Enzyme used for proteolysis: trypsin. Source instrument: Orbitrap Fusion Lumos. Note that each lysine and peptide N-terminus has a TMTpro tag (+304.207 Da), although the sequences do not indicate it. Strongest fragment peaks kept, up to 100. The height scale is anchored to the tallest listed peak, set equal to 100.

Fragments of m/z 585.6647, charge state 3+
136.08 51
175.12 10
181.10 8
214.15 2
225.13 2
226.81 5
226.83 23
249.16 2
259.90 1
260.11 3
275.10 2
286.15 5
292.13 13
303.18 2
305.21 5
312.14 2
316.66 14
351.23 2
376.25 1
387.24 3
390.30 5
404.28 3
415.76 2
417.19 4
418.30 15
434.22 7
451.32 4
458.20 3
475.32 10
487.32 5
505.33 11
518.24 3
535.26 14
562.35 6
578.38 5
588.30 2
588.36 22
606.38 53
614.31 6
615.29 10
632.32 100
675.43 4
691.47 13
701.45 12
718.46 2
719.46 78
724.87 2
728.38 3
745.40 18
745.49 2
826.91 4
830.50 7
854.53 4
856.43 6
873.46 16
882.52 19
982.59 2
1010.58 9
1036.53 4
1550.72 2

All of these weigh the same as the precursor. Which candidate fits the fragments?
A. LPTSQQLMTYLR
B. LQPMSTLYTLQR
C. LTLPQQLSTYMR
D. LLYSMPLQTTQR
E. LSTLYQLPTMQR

E

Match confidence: very high, 99%
Labelled peaks:
mz,ion
175.12,y1+
303.18,y2+
434.22,y3+
535.26,y4+
632.32,y5+
316.66,y5++
745.40,y6+
873.46,y7+
1036.53,y8+
418.30,b1+
505.33,b2+
606.38,b3+
719.46,b4+
882.52,b5+
1010.58,b6+
286.15,y2-NH3+
417.19,y3-NH3+
518.24,y4-NH3+
614.31,y5-H2O+
615.29,y5-NH3+
728.38,y6-NH3+
856.43,y7-NH3+
487.32,b2-H2O+
588.36,b3-H2O+
701.45,b4-H2O+
390.30,a1+
578.38,a3+
691.47,a4+
854.53,a5+
982.59,a6+
260.11,internal MQ
292.13,internal YQ
458.20,internal PTMQ
136.08,imm. Y
305.21,whole tag